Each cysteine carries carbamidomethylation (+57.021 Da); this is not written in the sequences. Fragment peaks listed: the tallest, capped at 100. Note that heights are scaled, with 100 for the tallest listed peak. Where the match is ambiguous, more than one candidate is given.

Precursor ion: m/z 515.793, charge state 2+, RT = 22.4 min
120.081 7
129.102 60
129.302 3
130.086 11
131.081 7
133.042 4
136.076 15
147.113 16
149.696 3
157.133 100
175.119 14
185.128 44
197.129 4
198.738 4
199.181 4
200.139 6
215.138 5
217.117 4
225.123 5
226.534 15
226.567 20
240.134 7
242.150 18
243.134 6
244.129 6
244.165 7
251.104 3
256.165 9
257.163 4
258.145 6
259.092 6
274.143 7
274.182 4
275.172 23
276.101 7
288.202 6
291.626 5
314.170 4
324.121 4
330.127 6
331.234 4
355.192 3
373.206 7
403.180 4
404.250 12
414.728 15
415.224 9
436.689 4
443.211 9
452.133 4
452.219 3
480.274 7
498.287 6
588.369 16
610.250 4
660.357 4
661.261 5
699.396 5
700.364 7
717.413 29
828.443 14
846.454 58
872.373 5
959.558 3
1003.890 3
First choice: ALEEALKEK
Probability: 0.99
Other contenders: none close
PTMs: none
Molecular formula: C45H79N11O16
Theoretical neutral mass: 1029.5706 Da
Backbone bonds with an ion: 6 of 8
Organism: Fervidobacterium pennivorans
Precursor neutral mass: 1029.571 Da
Residues the ladder does not order: A5-L6, K7-E8
Fragment ions: {"147.113": "y1", "404.250": "y3", "588.369": "y5", "717.413": "y6", "846.454": "y7", "480.274": "y8 2+", "185.128": "b2", "314.170": "b3", "443.211": "b4", "129.102": "y1-H2O", "130.086": "y1-NH3", "258.145": "y2-H2O", "699.396": "y6-H2O", "828.443": "y7-H2O", "414.728": "y7-H2O 2+", "157.133": "a2", "215.138": "LE-CO internal", "225.123": "LE-H2O internal", "243.134": "LE internal", "259.092": "EE internal", "330.127": "EEA internal"}

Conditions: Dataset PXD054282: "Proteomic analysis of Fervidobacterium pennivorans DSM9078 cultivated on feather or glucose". Sample from Fervidobacterium pennivorans DSM 9078. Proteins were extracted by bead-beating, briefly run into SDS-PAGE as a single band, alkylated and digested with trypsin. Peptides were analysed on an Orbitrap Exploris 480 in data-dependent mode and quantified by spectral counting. Sample details: strain: DSM 9078; genome: CP003260. Proteins were subjected to digestion with trypsin. Instrument | Orbitrap Exploris 480.